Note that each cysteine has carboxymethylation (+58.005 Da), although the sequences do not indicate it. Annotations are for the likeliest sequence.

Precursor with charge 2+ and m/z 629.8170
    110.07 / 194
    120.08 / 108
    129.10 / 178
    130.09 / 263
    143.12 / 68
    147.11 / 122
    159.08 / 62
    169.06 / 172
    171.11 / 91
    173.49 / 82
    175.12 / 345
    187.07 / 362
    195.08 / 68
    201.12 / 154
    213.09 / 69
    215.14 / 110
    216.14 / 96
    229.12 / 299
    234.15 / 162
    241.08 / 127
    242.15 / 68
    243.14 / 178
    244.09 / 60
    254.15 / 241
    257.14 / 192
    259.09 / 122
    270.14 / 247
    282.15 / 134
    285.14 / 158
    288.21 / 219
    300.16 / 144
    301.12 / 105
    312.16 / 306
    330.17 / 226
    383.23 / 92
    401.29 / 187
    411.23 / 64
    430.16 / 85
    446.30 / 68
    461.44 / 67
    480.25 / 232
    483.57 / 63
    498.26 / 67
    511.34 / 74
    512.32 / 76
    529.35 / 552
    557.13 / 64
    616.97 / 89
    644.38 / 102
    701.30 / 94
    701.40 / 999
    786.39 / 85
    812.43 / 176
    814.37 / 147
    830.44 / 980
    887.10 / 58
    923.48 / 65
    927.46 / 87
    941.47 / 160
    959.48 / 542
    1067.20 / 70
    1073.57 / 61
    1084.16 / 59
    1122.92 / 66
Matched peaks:
ion	m/z
y1 +R	175.12
y2 +L	288.21
y3 +I	401.29
y4 +Q	529.35
y5 +D	644.38
y6 +G	701.40
y7 +E	830.44
y8 +E	959.48
y8^2+	480.25
b2 +EG	187.07
b3 +L	300.16
y4-H2O	511.34
y4-NH3	512.32
y7-H2O	812.43
y8-H2O	941.47
b2-H2O	169.06
b3-H2O	282.15
a2	159.08
GL-CO internal	143.12
GL internal	171.11
LE-CO internal	215.14
EE-H2O internal	241.08
QI internal	242.15
LE internal	243.14
DQ internal	244.09
EE internal	259.09
GDQ internal	301.12
EGDQ internal	430.16
Hits: {"EGLEEGDQILR": "99%"}
Theoretical neutral mass: 1257.6201 Da
Matched intensity: 59%
Bond coverage: 9 of 10
From protein: Tight junction protein 1 (TJP1, Q07157)
Species: Homo sapiens

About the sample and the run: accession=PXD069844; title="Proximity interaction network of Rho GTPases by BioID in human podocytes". Sample organism: Homo sapiens. Conditions of this sample: material: immortalized podocytes, streptavidin pulldown; treatment: BioID bait Cdc42; genotype: nucleotide-free mutant. Protease used: trypsin. Run on Orbitrap Fusion.